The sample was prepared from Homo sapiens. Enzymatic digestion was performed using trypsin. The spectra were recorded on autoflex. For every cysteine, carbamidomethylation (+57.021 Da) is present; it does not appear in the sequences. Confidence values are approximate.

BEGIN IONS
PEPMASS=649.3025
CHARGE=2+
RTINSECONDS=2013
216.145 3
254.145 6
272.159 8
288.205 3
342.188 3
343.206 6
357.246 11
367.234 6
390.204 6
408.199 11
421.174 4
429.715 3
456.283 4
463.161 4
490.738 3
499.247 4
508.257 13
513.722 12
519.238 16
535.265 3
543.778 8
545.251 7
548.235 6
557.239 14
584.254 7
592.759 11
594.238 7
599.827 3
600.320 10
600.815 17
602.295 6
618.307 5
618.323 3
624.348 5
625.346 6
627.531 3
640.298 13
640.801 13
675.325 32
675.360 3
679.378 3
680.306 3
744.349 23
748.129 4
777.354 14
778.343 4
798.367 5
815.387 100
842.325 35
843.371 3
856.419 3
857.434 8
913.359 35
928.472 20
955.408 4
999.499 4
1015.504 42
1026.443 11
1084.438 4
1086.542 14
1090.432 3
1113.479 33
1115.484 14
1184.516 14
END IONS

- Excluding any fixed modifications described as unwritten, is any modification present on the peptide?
  Yes, the peptide carries phosphorylation on S6.

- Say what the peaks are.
  y8-H3PO4: 815.387
y10-H3PO4: 1015.504
y8: 913.359
y7: 842.325
y10: 1113.479
y6: 675.325
y7-H3PO4: 744.349
y9-H3PO4: 928.472
y4: 519.238
y11-H3PO4: 1086.542
y11: 1184.516
y10++: 557.239
y10-H3PO4++: 508.257
prec-H2O++ isotope: 640.801
prec-H2O++: 640.298
y9++: 513.722
y8-H3PO4++: 408.199
y9: 1026.443
y11++: 592.759
prec-H3PO4++: 600.320
y11-H3PO4++: 543.778
b3: 272.159
y11-NH3++: 584.254
b3-H2O: 254.145
b4-H2O: 367.234
y10-H2O++: 548.235
y5: 618.307
b5: 456.283
b7: 680.306

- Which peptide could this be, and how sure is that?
  * IASLAS[Phospho]GVENEK (very high, 99%)

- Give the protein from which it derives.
  Potassium-transporting ATPase alpha chain 1 (ATP4A, P20648), residues 281 to 292.

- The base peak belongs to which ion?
  The ion observed at m/z 815.387 is y8-H3PO4. It represents the last 8 residues (ASGVENEK), charge 1+ after loss of phosphoric acid.

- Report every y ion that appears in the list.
  y4, y5, y6, y7, y8, y9, y10 and y11.

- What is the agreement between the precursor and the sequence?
  Calculation gives m/z 649.3054, hence an error of -4.5 ppm.